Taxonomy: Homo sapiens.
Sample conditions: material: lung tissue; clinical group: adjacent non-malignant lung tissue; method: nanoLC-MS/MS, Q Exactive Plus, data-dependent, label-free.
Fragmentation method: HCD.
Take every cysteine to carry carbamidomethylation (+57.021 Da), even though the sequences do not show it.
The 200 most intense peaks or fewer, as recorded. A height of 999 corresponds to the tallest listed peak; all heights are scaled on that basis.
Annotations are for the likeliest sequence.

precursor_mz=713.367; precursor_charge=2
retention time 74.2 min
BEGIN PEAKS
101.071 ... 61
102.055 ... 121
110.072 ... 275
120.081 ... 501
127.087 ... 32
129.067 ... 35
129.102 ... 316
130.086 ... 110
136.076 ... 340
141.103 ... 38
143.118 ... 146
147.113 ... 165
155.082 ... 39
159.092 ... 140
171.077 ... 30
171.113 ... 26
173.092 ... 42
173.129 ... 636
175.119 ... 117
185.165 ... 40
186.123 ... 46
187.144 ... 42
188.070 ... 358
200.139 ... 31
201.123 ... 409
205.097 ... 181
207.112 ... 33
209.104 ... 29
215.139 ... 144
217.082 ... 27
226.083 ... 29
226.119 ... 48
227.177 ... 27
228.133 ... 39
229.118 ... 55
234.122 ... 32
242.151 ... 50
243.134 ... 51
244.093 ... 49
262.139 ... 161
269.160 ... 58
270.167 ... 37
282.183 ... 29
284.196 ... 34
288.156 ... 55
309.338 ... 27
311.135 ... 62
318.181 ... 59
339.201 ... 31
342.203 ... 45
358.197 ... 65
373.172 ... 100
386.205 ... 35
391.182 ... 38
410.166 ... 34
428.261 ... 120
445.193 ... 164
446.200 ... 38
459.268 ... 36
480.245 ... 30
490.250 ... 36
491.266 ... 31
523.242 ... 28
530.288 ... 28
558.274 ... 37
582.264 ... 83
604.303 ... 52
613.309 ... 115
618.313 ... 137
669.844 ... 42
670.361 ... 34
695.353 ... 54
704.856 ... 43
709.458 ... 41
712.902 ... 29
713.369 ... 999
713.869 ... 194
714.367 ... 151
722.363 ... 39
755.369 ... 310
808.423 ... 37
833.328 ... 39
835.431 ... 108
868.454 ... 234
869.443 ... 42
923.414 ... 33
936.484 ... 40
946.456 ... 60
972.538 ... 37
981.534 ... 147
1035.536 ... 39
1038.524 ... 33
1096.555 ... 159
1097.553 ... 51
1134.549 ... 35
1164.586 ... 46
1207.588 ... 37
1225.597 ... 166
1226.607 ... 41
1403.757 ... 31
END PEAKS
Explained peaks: 713.369 precursor++, 173.129 a2+, 201.123 b2+, 129.102 y1-H2O+, 755.369 y6+, 110.072 immonium H, 868.454 y7+, 713.869 precursor++ isotope, 1225.597 y10+, 147.113 y1+, 445.193 b4+, 262.139 y2+, 1096.555 y9+, 714.367 precursor++ 2nd isotope, 981.534 y8+, 215.139 internal LE-CO, 618.313 y5+, 102.055 immonium E, 613.309 y10++, 130.086 y1-NH3+, 373.172 y3-H2O+, 101.071 immonium Q, 229.118 internal DI, 604.303 y10-H2O++, 243.134 internal LE, 1097.553 y9+ isotope, 1164.586 b10+, 342.203 internal DIL, 704.856 precursor-NH3++, 669.844 y11++, 1226.607 y10+ isotope, 936.484 b8+, 228.133 internal QV, 1035.536 b9+, 446.200 b4+ isotope, 391.182 y3+, 1207.588 y10-H2O+, 808.423 b7+, 558.274 b5+, 490.250 y4+, 200.139 internal QV-CO, 491.266 y8++, 227.177 internal IL
Peptide: SLEDILHQVEN(+0.98)K
Confidence: very high
Modified residues: deamidation on N11
Chemical formula: C61H100N16O23
Calculated monoisotopic mass: 1424.7147 Da
Species: Homo sapiens